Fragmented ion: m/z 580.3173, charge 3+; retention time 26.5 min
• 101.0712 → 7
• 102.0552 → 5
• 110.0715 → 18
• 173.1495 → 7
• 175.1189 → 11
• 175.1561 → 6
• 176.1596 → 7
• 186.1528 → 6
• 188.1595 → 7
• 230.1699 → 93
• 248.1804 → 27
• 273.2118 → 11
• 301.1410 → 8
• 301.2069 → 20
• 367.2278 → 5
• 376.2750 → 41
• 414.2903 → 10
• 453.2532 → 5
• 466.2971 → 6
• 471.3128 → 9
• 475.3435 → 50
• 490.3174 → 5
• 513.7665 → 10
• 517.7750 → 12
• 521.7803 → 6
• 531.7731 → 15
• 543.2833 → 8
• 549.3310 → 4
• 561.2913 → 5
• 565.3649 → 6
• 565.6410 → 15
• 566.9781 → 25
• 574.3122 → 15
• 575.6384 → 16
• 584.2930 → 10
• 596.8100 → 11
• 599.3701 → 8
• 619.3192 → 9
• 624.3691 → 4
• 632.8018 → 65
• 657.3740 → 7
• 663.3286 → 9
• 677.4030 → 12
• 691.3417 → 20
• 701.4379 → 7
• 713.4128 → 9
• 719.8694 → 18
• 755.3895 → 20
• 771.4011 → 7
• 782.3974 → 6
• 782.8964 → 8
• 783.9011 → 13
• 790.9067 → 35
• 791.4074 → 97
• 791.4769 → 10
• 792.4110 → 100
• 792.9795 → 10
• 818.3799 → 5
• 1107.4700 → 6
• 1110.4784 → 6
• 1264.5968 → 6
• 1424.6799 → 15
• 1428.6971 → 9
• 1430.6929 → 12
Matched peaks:
| m/z | ion |
|---|---|
| 376.2750 | y(1)+ +K[TMT6plex] |
| 475.3435 | y(2)+ +V |
| 677.4030 | y(4)+ +SD |
| 513.7665 | y(7)++ +PTE[Cation:Na] |
| 663.3286 | y(10)++ +GQN |
| 719.8694 | y(11)++ +L |
| 301.2069 | b(1)+ +[TMT6plex]-A |
| 414.2903 | b(2)+ +L |
| 471.3128 | b(3)+ +G |
| 599.3701 | b(4)+ +Q |
| 713.4128 | b(5)+ +N |
| 1264.5968 | b(10)+ |
| 273.2118 | a(1)+ |
| 574.3122 | p-H2O+++ |
| 101.0712 | immonium Q |
| 230.1699 | intact tag |
Candidates, best first:
1) [TMT6plex]-ALGQNPTESDVK[TMT6plex] and a sodium ion in place of a proton (+21.982 Da), position not fixed by the fragments | good
From protein: Myosin essential light chain (I6LKT3)
Protein positions: 38-49
Observed mass: 1737.930 Da

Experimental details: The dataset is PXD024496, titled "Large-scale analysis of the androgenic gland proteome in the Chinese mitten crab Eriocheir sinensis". Taxonomy: Eriocheir sinensis. Experimental condition: material: androgenic gland. Proteins were digested with trypsin. Instrument: Q Exactive HF (fragmentation by HCD).